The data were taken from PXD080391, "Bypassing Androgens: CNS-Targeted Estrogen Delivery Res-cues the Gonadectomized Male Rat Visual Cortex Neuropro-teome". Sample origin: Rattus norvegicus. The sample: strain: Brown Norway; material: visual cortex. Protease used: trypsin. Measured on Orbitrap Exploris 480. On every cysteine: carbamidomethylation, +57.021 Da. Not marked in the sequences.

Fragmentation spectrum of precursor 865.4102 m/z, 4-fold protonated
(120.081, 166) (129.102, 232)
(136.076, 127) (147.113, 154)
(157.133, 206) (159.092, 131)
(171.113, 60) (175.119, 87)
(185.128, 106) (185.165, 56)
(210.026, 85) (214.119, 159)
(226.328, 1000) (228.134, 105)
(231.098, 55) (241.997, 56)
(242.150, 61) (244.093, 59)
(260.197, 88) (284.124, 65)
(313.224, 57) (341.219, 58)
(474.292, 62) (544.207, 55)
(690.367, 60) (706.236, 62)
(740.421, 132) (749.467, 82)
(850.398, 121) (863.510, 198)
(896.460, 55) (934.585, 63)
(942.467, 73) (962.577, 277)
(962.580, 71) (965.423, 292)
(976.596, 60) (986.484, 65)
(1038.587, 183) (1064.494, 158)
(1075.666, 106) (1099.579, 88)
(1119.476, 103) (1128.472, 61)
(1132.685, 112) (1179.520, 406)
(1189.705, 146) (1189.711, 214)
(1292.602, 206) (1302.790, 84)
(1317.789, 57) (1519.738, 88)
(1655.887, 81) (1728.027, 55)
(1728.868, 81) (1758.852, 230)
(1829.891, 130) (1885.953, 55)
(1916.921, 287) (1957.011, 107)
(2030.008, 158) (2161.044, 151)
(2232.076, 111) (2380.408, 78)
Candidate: TEPVAEEGEDAVAMLSAPETLTEEEQEELRR
Assignment confidence: 0.90
Other candidates: -
Mods: none
Formula: C143H232N38O59S
Monoisotopic mass: 3457.6043 Da
Matched intensity: 16%
Bond coverage: 9 of 30
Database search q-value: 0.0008
Stretches of unproven order: T1-E2, P3-A11, P18-R30
Assignments:
(120.081, 166)(?) (129.102, 232)(?)
(136.076, 127)(?) (147.113, 154)(?)
(157.133, 206)(?) (159.092, 131)(?)
(171.113, 60)(?) (175.119, 87)(y1)
(185.128, 106)(?) (185.165, 56)(?)
(210.026, 85)(?) (214.119, 159)(?)
(226.328, 1000)(?) (228.134, 105)(?)
(231.098, 55)(b2) (241.997, 56)(?)
(242.150, 61)(?) (244.093, 59)(?)
(260.197, 88)(?) (284.124, 65)(?)
(313.224, 57)(?) (341.219, 58)(?)
(474.292, 62)(?) (544.207, 55)(?)
(690.367, 60)(?) (706.236, 62)(?)
(740.421, 132)(?) (749.467, 82)(?)
(850.398, 121)(?) (863.510, 198)(?)
(896.460, 55)(?) (934.585, 63)(?)
(942.467, 73)(y7-NH3) (962.577, 277)(?)
(962.580, 71)(?) (965.423, 292)(?)
(976.596, 60)(?) (986.484, 65)(?)
(1038.587, 183)(?) (1064.494, 158)(?)
(1075.666, 106)(?) (1099.579, 88)(?)
(1119.476, 103)(?) (1128.472, 61)(b11)
(1132.685, 112)(?) (1179.520, 406)(?)
(1189.705, 146)(?) (1189.711, 214)(?)
(1292.602, 206)(?) (1302.790, 84)(?)
(1317.789, 57)(?) (1519.738, 88)(?)
(1655.887, 81)(?) (1728.027, 55)(?)
(1728.868, 81)(?) (1758.852, 230)(y14)
(1829.891, 130)(y15) (1885.953, 55)(?)
(1916.921, 287)(y16) (1957.011, 107)(?)
(2030.008, 158)(y17) (2161.044, 151)(y18)
(2232.076, 111)(y19) (2380.408, 78)(?)